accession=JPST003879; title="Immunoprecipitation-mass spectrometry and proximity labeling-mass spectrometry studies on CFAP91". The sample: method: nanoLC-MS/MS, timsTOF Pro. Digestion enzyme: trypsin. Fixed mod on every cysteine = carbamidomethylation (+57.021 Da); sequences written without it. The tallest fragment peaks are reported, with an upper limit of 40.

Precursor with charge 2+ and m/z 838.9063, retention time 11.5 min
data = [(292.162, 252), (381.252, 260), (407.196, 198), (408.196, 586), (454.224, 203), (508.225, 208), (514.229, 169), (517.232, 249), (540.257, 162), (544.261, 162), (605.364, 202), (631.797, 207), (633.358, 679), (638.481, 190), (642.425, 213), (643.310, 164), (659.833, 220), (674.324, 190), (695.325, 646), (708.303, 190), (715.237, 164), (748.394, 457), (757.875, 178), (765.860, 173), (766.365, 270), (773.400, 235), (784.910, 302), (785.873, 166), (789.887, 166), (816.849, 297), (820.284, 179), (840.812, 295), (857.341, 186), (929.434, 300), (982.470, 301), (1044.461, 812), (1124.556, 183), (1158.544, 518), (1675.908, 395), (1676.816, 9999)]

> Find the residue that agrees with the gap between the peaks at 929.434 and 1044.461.
It works out to 115.027, which fits aspartate (D) (residue mass 115.027).

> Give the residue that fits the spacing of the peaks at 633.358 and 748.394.
The residue matching the gap of 115.036 is aspartate (D), residue mass 115.027.

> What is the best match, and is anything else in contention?
YKDIIDSFYQEQK, 0.99

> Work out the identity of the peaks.
695.325 y5 | 929.434 y7 +SF | 1044.461 y8 +D | 292.162 b2 +YK | 407.196 b3 +D | 633.358 b5 +II | 748.394 b6 +D | 982.470 b8 +SF | 765.860 b12(2+) | 514.229 y8-NH3(2+) | 605.364 a5 | 1676.816 prec | 766.365 b12(2+) 13C